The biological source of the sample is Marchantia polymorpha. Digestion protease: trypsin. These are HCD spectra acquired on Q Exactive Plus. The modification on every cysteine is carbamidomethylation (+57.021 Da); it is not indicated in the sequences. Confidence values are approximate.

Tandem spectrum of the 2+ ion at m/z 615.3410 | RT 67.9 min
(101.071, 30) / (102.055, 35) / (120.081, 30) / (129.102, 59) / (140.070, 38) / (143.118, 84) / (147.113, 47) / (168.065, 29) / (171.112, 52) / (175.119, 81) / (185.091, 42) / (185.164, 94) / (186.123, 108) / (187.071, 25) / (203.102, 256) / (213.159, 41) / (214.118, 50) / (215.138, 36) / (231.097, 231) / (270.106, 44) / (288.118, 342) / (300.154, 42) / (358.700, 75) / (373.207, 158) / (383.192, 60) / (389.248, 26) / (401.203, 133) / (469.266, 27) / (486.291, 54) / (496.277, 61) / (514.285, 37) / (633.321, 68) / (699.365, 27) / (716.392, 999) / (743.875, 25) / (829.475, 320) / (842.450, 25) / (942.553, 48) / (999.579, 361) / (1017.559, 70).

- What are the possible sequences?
  TEGLLPTETIR
Certainty: high
Close rivals: none

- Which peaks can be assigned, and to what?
  175.119 y1 +R | 389.248 y3 +TI | 716.392 y6 +PTE | 358.700 y6 2+ | 829.475 y7 +L | 942.553 y8 +L | 999.579 y9 +G | 231.097 b2 +TE | 288.118 b3 +G | 401.203 b4 +L | 514.285 b5 +L | 699.365 y6-NH3 | 270.106 b3-H2O | 383.192 b4-H2O | 496.277 b5-H2O | 203.102 a2 | 373.207 a4 | 486.291 a5 | 143.118 internal GL-CO | 171.112 internal GL | 187.071 internal EG | 215.138 internal TI | 300.154 internal EGL | 102.055 imm(E)